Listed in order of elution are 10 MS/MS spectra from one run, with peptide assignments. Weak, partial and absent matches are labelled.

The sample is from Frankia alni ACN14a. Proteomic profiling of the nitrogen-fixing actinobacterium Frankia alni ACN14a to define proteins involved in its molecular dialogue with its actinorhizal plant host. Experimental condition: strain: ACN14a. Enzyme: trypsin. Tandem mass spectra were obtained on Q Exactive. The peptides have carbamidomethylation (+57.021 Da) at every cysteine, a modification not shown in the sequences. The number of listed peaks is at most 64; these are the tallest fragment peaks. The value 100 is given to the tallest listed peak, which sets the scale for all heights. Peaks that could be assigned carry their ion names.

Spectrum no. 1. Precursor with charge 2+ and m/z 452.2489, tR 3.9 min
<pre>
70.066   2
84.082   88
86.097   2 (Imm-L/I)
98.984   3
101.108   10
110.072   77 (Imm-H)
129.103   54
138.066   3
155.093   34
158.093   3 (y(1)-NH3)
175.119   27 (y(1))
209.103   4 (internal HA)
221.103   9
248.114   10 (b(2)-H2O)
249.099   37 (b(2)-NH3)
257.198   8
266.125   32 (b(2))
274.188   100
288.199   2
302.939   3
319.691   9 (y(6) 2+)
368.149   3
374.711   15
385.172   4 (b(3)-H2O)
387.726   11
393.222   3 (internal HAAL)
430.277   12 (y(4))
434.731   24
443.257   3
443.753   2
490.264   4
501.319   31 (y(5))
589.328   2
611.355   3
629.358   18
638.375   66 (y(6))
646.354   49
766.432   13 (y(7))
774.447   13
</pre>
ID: HQHAALAR
Confidence in the match: 99%
Precursor mass error: -0.3 ppm
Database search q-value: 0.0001
Probably co-isolated: KKGVTDVR (2+), giving b(2) 257.198, y(2) 274.188, y(4) 490.264, y(5) 589.328, b(6) 629.358, y(6) 646.354, y(7) 774.447

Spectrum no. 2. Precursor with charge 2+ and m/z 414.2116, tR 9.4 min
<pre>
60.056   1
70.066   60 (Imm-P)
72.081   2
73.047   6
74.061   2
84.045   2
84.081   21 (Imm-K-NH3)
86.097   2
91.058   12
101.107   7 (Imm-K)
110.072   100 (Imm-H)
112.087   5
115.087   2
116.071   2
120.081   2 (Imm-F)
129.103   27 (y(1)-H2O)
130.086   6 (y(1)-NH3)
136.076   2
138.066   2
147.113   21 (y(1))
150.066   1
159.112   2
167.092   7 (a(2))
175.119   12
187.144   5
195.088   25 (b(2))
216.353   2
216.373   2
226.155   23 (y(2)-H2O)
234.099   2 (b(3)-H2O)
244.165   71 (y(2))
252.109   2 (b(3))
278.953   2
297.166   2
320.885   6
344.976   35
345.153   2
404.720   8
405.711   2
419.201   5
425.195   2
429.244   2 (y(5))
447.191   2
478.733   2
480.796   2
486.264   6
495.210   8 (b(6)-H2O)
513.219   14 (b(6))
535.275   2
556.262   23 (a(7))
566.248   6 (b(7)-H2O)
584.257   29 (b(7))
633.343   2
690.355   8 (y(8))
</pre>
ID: HGGFGGAPK
Confidence in the match: 99%
Precursor mass error: +0.1 ppm
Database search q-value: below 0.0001

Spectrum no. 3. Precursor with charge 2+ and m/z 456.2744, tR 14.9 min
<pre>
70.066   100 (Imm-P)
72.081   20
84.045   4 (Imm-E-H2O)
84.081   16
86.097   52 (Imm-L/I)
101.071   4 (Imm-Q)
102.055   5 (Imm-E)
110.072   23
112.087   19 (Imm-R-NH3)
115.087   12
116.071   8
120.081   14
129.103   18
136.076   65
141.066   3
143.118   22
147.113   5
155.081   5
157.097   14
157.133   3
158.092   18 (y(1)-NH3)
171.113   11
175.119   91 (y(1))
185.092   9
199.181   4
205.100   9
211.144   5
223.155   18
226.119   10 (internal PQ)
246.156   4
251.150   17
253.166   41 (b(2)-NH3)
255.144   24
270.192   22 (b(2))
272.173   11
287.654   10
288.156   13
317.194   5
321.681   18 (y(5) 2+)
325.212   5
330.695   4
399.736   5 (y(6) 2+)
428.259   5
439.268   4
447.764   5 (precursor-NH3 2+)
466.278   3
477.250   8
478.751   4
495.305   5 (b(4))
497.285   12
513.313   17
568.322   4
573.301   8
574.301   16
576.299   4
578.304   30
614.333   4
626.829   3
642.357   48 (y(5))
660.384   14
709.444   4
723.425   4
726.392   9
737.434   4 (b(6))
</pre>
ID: LRPQIER
Confidence in the match: 80%
Could also be: other 20%

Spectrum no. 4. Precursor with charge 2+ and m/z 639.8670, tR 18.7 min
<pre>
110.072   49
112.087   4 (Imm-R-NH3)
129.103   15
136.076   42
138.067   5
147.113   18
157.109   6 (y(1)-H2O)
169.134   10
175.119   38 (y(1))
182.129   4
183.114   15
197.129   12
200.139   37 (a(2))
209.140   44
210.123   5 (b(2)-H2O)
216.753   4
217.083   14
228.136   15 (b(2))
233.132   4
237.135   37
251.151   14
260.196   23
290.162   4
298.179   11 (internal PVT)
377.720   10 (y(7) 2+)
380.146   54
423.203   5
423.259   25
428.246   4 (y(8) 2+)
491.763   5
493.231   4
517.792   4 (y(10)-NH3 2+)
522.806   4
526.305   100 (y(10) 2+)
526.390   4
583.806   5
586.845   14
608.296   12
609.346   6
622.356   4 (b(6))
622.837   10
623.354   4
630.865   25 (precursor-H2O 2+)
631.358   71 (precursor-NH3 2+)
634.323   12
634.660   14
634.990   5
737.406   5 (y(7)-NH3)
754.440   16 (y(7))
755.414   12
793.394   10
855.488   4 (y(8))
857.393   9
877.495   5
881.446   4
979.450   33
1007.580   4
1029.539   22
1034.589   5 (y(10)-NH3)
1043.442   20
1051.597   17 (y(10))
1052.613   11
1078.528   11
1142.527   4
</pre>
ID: QVPVTPATPGRR
Confidence in the match: 90%
Precursor mass error: -0.8 ppm
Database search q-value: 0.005

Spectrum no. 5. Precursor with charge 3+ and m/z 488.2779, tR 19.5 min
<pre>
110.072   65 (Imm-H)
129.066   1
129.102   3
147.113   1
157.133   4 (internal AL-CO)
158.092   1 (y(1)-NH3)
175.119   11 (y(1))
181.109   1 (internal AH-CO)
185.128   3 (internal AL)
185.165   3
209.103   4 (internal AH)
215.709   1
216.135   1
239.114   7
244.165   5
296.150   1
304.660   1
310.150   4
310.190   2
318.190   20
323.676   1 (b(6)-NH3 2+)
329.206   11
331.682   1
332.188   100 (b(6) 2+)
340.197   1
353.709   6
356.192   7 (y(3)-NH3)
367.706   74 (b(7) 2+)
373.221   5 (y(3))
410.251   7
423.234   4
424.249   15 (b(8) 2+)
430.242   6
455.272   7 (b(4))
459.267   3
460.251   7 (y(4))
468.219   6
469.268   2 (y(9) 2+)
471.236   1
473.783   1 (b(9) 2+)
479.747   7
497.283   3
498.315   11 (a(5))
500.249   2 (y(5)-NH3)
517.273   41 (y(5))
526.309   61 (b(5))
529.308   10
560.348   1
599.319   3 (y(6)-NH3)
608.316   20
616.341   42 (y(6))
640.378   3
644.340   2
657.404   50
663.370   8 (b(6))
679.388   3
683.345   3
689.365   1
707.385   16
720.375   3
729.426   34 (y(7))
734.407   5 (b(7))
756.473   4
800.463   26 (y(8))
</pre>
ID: RLNAAHALVGSPTR
Confidence in the match: 99%
Precursor mass error: -3.1 ppm
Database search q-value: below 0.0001
Probably co-isolated: THAIGQVVPGRVTK (3+), giving y(1) 147.113, b(2) 239.114, b(3) 310.150, b(4) 423.234, y(5) 560.348, b(6) 608.316, y(6) 657.404, b(7) 707.385, y(7) 756.473

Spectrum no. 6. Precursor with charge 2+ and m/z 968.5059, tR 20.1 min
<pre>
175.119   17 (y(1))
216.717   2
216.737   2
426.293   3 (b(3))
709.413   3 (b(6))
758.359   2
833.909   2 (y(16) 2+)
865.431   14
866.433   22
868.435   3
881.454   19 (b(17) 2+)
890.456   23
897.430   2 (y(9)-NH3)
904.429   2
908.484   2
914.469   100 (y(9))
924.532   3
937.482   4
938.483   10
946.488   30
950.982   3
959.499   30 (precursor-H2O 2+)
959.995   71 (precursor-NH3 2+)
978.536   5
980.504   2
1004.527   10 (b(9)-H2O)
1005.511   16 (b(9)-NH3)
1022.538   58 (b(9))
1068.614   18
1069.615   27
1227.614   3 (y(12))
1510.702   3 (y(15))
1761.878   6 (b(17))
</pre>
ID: LRRPGETPDPAAAATQER
Confidence in the match: 90%
Precursor mass error: +2.6 ppm
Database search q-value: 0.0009

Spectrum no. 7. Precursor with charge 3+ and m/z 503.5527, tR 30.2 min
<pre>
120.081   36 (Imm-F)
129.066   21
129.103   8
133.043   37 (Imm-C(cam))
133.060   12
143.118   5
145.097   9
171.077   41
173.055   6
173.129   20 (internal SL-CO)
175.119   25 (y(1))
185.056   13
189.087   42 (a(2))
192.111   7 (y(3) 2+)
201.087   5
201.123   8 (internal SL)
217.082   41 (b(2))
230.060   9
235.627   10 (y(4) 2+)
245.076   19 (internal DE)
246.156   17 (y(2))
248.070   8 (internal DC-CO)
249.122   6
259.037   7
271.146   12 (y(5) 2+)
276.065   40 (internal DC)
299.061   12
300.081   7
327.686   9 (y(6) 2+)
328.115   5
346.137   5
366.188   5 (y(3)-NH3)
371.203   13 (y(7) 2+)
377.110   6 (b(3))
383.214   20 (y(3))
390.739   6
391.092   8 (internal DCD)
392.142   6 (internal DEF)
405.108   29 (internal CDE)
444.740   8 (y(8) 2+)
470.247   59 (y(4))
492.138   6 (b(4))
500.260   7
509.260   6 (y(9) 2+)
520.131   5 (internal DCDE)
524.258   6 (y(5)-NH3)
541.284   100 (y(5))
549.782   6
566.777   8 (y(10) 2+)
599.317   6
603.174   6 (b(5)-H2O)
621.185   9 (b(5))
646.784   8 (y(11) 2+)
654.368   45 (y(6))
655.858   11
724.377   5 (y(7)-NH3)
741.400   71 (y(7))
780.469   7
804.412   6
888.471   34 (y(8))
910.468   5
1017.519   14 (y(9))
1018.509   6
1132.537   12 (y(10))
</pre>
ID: TDCDEFSLASHAR
Confidence in the match: 99%
Precursor mass error: +0.1 ppm
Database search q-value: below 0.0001

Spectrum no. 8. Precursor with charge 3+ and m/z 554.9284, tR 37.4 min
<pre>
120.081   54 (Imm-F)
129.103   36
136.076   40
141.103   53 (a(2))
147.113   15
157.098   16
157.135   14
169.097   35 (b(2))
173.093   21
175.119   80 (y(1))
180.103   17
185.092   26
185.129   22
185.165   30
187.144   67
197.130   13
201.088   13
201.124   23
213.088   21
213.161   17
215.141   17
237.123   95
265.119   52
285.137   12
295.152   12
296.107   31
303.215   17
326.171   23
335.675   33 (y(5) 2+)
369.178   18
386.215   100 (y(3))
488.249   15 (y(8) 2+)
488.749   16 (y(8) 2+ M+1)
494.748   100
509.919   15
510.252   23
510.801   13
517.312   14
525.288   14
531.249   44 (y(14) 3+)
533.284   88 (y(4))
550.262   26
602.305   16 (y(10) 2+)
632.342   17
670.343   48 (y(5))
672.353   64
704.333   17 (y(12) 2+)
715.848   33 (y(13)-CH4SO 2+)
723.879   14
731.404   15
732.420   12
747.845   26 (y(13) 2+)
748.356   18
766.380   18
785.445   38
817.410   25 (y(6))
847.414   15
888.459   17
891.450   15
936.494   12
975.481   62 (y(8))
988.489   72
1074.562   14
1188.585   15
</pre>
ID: APSGM(ox)EVSAFHFPNR
Confidence in the match: 99%
Precursor mass error: +0.8 ppm
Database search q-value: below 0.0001

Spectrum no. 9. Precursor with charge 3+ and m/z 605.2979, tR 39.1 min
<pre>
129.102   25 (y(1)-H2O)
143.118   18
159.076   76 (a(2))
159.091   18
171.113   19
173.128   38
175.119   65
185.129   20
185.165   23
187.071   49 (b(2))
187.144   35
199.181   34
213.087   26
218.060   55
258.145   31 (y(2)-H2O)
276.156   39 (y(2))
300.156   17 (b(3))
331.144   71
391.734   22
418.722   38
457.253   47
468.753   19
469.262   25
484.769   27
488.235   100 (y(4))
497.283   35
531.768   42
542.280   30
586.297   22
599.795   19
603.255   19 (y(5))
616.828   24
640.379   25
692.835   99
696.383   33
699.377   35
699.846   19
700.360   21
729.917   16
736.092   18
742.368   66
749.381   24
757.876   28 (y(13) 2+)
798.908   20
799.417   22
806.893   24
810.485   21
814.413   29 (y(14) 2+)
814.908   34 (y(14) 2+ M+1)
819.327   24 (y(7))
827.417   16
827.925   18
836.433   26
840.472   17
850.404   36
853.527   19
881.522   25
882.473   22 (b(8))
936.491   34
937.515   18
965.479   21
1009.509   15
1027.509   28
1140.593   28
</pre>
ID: DALIRPESLTDDPDEK
Confidence in the match: 90%
Could also be: CGLVWDDADRSVPPAR 5%
Precursor mass error: -1.2 ppm
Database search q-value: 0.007

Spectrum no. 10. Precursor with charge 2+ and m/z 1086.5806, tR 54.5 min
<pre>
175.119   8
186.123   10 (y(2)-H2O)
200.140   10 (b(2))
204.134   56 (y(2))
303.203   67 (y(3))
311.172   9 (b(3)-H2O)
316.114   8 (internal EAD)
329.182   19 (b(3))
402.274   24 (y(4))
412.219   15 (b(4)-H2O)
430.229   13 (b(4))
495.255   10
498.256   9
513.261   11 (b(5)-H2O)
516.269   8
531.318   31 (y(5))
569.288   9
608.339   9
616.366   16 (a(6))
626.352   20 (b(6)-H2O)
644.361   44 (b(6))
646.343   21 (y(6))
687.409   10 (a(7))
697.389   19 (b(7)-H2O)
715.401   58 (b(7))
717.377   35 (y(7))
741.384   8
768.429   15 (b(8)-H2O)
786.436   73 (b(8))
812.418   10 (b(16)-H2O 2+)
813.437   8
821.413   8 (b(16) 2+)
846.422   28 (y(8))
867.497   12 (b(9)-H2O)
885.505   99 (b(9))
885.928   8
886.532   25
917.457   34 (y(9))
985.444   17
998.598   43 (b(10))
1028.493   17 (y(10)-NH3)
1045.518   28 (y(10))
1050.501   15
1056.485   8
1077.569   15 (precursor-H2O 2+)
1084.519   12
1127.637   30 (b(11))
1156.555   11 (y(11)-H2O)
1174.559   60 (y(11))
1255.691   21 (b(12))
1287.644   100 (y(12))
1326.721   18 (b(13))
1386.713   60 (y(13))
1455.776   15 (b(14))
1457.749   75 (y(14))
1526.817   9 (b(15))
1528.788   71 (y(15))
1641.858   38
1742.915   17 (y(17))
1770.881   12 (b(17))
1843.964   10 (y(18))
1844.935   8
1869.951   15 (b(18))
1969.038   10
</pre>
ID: KAETTLAAVLEQAEADEVVGK
Confidence in the match: 90%
Precursor mass error: +6.7 ppm
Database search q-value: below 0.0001